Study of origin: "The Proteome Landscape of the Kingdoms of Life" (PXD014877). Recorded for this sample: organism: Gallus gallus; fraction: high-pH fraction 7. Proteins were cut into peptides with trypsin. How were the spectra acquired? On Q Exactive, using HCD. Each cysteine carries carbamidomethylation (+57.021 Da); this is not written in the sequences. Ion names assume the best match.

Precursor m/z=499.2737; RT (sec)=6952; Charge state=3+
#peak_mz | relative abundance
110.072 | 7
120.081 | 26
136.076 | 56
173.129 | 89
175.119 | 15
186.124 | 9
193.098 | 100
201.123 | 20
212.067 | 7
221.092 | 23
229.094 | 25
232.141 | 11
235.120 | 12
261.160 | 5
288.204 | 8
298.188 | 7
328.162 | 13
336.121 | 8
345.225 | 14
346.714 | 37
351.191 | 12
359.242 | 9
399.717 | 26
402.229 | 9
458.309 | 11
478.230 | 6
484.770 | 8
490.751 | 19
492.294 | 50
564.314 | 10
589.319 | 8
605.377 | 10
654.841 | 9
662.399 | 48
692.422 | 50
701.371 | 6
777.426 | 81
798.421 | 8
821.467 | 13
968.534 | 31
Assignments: y1+ +R (175.119) | y2+ +I (288.204) | y3+ +A (359.242) | y4+ +V (458.309) | y5++ +H (298.188) | y6+ +P (692.422) | y6++ (346.714) | y7+ +E (821.467) | y8+ +F (968.534) | y8++ (484.770) | b2+ +SL (201.123) | y7-H2O++ (402.229) | a2+ (173.129) | NNV internal (328.162) | imm(H) (110.072) | imm(F) (120.081)
Sequence: SLNNVFEPHVAIR
How sure: secure
Mods: none; Elemental formula: C67H106N20O19; Precursor error: +3.3 ppm; Bond coverage: 9 of 12; Measured neutral mass: 1494.799 Da; Cleavage: one end was not made by the enzyme; Residues whose order the peaks leave open: S1-L2, N3-V5